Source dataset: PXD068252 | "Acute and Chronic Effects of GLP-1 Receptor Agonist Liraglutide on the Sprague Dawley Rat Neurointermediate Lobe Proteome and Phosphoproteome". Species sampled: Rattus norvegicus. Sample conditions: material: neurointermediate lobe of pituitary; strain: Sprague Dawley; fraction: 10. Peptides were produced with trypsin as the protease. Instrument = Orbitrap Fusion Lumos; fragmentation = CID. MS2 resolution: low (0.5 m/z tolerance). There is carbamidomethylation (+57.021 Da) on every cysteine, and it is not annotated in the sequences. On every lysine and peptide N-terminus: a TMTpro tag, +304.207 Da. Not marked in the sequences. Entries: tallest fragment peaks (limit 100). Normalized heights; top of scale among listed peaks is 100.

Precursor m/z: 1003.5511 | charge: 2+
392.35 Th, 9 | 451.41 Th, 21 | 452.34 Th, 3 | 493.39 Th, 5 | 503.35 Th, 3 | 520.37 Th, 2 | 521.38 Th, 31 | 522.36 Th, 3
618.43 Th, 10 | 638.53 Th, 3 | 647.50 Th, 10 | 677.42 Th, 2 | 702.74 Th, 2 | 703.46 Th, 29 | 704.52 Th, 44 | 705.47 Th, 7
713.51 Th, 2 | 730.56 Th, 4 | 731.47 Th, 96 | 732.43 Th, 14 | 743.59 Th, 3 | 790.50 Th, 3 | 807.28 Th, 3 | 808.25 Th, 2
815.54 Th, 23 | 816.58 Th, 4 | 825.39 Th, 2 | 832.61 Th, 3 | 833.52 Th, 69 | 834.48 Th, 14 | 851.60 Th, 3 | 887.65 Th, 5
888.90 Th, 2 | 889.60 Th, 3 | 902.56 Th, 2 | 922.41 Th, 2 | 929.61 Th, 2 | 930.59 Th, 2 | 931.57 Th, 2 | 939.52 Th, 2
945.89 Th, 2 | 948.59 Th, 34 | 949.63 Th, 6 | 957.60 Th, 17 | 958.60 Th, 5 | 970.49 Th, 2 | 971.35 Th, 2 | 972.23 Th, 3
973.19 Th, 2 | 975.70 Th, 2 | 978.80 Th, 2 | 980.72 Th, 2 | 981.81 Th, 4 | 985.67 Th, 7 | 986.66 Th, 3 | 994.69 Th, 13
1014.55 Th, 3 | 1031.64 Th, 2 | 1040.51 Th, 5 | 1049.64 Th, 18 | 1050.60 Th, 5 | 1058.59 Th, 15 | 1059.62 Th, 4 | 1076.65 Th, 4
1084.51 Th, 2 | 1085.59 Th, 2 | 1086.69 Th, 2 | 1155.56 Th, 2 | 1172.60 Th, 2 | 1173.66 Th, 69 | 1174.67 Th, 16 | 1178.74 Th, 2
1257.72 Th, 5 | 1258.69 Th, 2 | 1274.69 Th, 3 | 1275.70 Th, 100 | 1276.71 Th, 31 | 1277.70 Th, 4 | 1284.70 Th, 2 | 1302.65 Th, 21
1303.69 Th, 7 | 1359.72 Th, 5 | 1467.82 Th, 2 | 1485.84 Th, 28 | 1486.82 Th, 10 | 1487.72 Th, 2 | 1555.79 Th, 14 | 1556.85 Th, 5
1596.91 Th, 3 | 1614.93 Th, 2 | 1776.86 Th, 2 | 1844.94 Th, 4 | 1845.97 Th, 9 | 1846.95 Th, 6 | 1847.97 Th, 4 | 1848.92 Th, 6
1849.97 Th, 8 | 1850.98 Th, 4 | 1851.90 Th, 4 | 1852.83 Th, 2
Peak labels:
mz,ion
451.41,y_1+ +K
647.50,y_3+ +PV
704.52,y_4+ +G
833.52,y_5+ +E
948.59,y_6+ +N(+0.98)
1049.64,y_7+ +T
1275.70,y_9+ +PE
638.53,y_9++
1485.84,y_11+ +PI
743.59,y_11++
392.35,b_1+ +S
521.38,b_2+ +E
618.43,b_3+ +P
731.47,b_4+ +I
957.60,b_6+ +PE
1058.59,b_7+ +T
1173.66,b_8+ +N(+0.98)
1302.65,b_9+ +E
1359.72,b_10+ +G
1555.79,b_12+ +PV
815.54,y_5-H2O+
930.59,y_6-H2O+
931.57,y_6-NH3+
1031.64,y_7-H2O+
1257.72,y_9-H2O+
1467.82,y_11-H2O+
1596.91,y_12-H2O+
503.35,b_2-H2O+
713.51,b_4-H2O+
939.52,b_6-H2O+
1040.51,b_7-H2O+
1284.70,b_9-H2O+
493.39,a_2+
703.46,a_4+
1274.69,a_9+
994.69,parent-H2O++
452.34,y_1+ isotope
522.36,b_2+ isotope
705.47,y_4+ isotope
732.43,b_4+ isotope
834.48,y_5+ isotope
949.63,y_6+ isotope
958.60,b_6+ isotope
1050.60,y_7+ isotope
1059.62,b_7+ isotope
1174.67,b_8+ isotope
1276.71,y_9+ isotope
1303.69,b_9+ isotope
1486.82,y_11+ isotope
1556.85,b_12+ isotope
Interpretation: SEPIPETN(+0.98)EGPVK
Est. probability: 0.99
Modified residues: deamidation on N8 | Chemical formula: C76[13C]14H146N16[15N]4O30 | Matched intensity: 85% | Protein match: Protein disulfide-isomerase A3 (Pdia3, P11598) | Location: 367-379 | Species: Rattus norvegicus | Precursor neutral mass: 2005.088 Da | Order not fixed by the main ion series: P5-E6, P11-V12